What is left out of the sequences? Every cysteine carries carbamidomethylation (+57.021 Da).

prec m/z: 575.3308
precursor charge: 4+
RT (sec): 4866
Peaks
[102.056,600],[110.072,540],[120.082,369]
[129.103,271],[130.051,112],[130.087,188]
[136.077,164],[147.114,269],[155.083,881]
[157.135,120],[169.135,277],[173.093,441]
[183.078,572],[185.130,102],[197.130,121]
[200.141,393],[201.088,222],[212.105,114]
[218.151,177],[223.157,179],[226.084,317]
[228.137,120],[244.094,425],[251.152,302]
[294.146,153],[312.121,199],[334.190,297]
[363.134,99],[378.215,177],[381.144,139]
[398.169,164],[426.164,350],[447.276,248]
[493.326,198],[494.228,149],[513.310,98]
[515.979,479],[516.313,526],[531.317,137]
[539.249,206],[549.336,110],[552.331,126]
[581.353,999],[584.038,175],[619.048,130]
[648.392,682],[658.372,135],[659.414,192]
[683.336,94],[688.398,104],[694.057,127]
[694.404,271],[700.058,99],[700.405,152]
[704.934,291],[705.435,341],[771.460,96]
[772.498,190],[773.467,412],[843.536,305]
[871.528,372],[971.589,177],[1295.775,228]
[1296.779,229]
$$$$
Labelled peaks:
a1: 102.056
Imm-H: 110.072
y1-H2O: 129.103
y1-NH3: 130.087
y1: 147.114
internal-AL-CO: 157.135
internal-PV-CO: 169.135
a2: 173.093
b2-H2O: 183.078
internal-AL: 185.130
internal-PV: 197.130
y2-H2O: 200.141
b2: 201.088
internal-PN: 212.105
y2: 218.151
internal-HL-CO: 223.157
internal-EN-H2O: 226.084
internal-NI: 228.137
internal-EN: 244.094
internal-HL: 251.152
b3-H2O: 312.121
internal-PVH: 334.190
b4-H2O: 426.164
internal-IPVH: 447.276
y5-H2O: 513.310
y14+++: 515.979
y14+++ 13C: 516.313
y5: 531.317
b5-H2O: 539.249
y16+++: 581.353
y17+++: 619.048
y12++: 648.392
internal-PVHLPN: 658.372
y6: 659.414
y13++: 704.934
y13++ 13C: 705.435
y7: 772.498
y14++: 773.467
y8: 843.536
y16++: 871.528
y9: 971.589
y12: 1295.775
y12 13C: 1296.779
Interpretation: EAENIPVHLPNIQALKEALAK (0.99)
Mods: none | Elemental formula: C103H172N28O31 | Mass error: +8.6 ppm | Explained intensity: 77% | Backbone bonds with an ion: 13 of 20 | Observed mass: 2297.294 Da | Residues whose order the peaks leave open: E1-A2, E3-N4, P6-V7, P10-I12, E17-L19

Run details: Sample source (organism): Homo sapiens. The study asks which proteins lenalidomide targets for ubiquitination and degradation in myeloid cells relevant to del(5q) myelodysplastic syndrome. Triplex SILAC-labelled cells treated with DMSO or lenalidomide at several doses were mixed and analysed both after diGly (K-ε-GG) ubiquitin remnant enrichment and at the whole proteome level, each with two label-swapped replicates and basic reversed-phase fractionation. The sample: extract: whole proteome; method: triplex SILAC (light/medium/heavy), basic reversed-phase fractionation, Q Exactive; silac mix: light DMSO, medium lenalidomide 1 uM, heavy lenalidomide 10 uM; fraction: 23. Proteins were cut into peptides with trypsin. Ions fragmented via HCD.